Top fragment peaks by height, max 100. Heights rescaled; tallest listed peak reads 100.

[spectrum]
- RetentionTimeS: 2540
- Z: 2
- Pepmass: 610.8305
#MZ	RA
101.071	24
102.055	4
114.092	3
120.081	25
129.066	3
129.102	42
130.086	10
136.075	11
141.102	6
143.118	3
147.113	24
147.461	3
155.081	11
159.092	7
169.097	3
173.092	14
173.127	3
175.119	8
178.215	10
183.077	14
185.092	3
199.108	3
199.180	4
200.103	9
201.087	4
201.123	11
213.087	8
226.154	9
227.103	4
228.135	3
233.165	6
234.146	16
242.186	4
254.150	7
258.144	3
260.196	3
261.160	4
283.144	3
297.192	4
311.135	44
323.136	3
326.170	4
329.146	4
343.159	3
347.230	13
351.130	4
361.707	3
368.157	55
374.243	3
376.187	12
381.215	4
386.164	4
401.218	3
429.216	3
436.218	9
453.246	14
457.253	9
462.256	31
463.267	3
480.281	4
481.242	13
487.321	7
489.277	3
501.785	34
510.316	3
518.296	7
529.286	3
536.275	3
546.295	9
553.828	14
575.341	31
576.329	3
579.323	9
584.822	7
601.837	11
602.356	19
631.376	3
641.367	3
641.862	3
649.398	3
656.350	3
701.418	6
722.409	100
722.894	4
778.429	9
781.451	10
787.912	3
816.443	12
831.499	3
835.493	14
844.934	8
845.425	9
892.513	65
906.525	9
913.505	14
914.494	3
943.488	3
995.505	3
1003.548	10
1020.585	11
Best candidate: EAQGIFIDLSK 0.99
Elemental formula: C55H89N13O18
Share of listed intensity explained: 63%
Backbone bonds with an ion: 9 of 10
Neutral mass: 1219.646 Da
Specificity: one end was not made by the enzyme
Order taken from the database: E1-A2
Interpreted peaks:
722.409,y6
892.513,y8
368.157,b4-H2O
311.135,b3-H2O
129.102,y1-H2O
501.785,y9-H2O^2
462.256,y4
575.341,y5
120.081,immonium F
147.113,y1
101.071,immonium Q
234.146,y2
835.493,y7
183.077,b2-H2O
173.092,a2
481.242,b5-H2O
347.230,y3
376.187,int FID
1020.585,y9
201.123,int LS
130.086,y1-NH3
1003.548,y9-NH3
200.103,int AQ
233.165,int IF-CO
261.160,int IF
201.087,b2
386.164,b4
329.146,b3
102.055,a1
489.277,int IFID
374.243,int IFI
361.707,y6^2
173.127,int LS-CO
463.267,y4 M+1

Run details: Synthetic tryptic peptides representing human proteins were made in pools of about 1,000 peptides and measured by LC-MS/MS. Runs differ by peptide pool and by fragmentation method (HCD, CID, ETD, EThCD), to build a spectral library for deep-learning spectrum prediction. Sample conditions: run type: standard; material: synthetic tryptic peptide pool. Instrument and fragmentation method: Orbitrap Fusion ETD, HCD. No biological sample was used; the peptides were synthesised.